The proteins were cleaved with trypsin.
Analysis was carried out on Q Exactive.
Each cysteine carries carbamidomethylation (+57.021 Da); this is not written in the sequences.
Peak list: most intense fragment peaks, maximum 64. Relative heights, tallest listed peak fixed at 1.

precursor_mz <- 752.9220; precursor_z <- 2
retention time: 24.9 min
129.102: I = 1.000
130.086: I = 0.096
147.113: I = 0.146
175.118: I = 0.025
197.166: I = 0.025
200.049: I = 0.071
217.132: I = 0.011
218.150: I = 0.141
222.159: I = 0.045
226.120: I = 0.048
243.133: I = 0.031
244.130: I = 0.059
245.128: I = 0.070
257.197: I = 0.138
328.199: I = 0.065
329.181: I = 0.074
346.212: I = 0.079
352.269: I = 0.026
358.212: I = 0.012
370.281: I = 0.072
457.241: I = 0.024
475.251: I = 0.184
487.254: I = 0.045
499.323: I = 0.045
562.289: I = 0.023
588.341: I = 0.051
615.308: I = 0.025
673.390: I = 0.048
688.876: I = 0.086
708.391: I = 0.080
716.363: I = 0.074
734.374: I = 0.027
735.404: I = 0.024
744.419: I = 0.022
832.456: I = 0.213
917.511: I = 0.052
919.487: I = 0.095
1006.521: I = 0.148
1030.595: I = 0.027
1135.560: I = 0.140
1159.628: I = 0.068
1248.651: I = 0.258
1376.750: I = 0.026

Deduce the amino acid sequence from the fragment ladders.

Taking the precursor at m/z 752.9220 with its charge of 2+, we get a neutral mass of 1503.829 Da.

y fragments, read from the C-terminus, starting with one water and one proton (19.018):
y1 147.113: +128.095 = K
y2 218.150: +71.037 = A
y3 346.212: +128.062 = Q
y4 475.251: +129.039 = E
y5 588.341: +113.090 = L/I
y6 735.404: +147.063 = F
y7 832.456: +97.052 = P
y8 919.487: +87.031 = S
y9 1006.521: +87.034 = S
y10 1135.560: +129.039 = E
y11 1248.651: +113.091 = L/I
y12 1376.750: +128.099 = K
From the last y ion to the intact peptide (MH+): 128.09 = K

The b-ion series, read from the N-terminus, with a start of 1.007 (one proton):
b2 257.197: +256.190 = a gap consistent with K + K
b3 370.281: +113.084 = L/I
b4 499.323: +129.042 = E
b6 673.390: +174.067 = a gap consistent with S + S
b8 917.511: +244.121 = a gap consistent with F + P, or L/I + M
b9 1030.595: +113.084 = L/I
b10 1159.628: +129.033 = E
Subtracting water and the last b ion from MH+: 327.20 = unidentified residues

The peptide comes out as KKLESSPFIEQAK, calculated mass 1503.830 Da. Telling L from I takes more than these masses.

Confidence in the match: 99%
Fragment ions: 147.113 y1, 218.150 y2, 346.212 y3, 475.251 y4, 588.341 y5, 735.404 y6, 832.456 y7, 919.487 y8, 1006.521 y9, 1135.560 y10, 1248.651 y11, 1376.750 y12, 688.876 y12(2+), 257.197 b2, 370.281 b3, 499.323 b4, 673.390 b6, 917.511 b8, 1030.595 b9, 1159.628 b10, 129.102 y1-H2O, 130.086 y1-NH3, 328.199 y3-H2O, 329.181 y3-NH3, 457.241 y4-H2O, 352.269 b3-H2O, 217.132 int. PF-CO, 243.133 int. LE, 245.128 int. PF, 358.212 int. PFI, 487.254 int. PFIE